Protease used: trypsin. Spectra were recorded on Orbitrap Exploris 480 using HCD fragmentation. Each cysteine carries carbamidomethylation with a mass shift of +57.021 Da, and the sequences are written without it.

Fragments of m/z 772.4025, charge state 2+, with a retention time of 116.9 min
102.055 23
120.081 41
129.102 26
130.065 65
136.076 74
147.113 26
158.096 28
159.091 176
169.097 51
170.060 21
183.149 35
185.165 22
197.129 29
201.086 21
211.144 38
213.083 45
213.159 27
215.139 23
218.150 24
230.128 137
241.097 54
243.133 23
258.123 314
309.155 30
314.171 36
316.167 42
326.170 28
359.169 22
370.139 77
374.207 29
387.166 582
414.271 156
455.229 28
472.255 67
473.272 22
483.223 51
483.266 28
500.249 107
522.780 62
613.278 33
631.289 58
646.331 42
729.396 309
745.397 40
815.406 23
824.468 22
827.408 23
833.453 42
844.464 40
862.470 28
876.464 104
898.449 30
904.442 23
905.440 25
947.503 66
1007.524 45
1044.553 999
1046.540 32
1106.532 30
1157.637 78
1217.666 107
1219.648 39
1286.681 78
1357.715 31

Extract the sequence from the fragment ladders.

The precursor at m/z 772.4025, charge 2+, has a neutral mass of 1542.790 Da.

Here is the y series, read from the C-terminus and starting from water plus a proton (19.018):
y1 147.113: +128.095 = K
y2 218.150: +71.037 = A
y4 414.271: +196.121 = possibly P + V (order not shown)
y? 729.396: +315.125 = possibly E + W (order not shown)
y? 876.464: +147.068 = F
y? 947.503: +71.039 = A
y? 1044.553: +97.050 = P
y? 1157.637: +113.084 = L/I
y? 1286.681: +129.044 = E
y? 1357.715: +71.034 = A
Intact peptide (MH+) less the final y ion: 186.08 = W

Take a proton (1.007) as the start and read the b series from the N-terminus:
b2 258.123: +257.116 = possibly A + W, or E + Q (order not shown)
b3 387.166: +129.043 = E
b4 500.249: +113.083 = L/I
b? 815.406: +315.157 = a stretch of undetermined residues

Together the steps give WAELPAF(315.125 Da)(196.121 Da)AK, with each open stretch written as its mass. Mass does not tell L from I, so L stands for either.

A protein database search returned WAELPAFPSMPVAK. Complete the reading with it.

315.125 = PSM (calculated 315.125)
196.121 = PV (calculated 196.121)
Peptide mass: 1542.790 Da (calculated).

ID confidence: 99%
Matched peaks:
1044.553: y10
387.166: b3
258.123: b2
729.396: y7
159.091: immonium W
414.271: y4
230.128: a2
500.249: b4
876.464: y8
1157.637: y11
1286.681: y12
472.255: a4
947.503: y9
522.780: y10^2
631.289: int PAFPSM
169.097: int PA
316.167: int PAF
120.081: immonium F
211.144: int LP
314.171: int AEL
183.149: int LP-CO
1357.715: y13
197.129: int PV
129.102: y1-H2O
147.113: y1
218.150: y2
215.139: int EL-CO
102.055: immonium E
815.406: b7
243.133: int EL
359.169: a3
201.086: int AE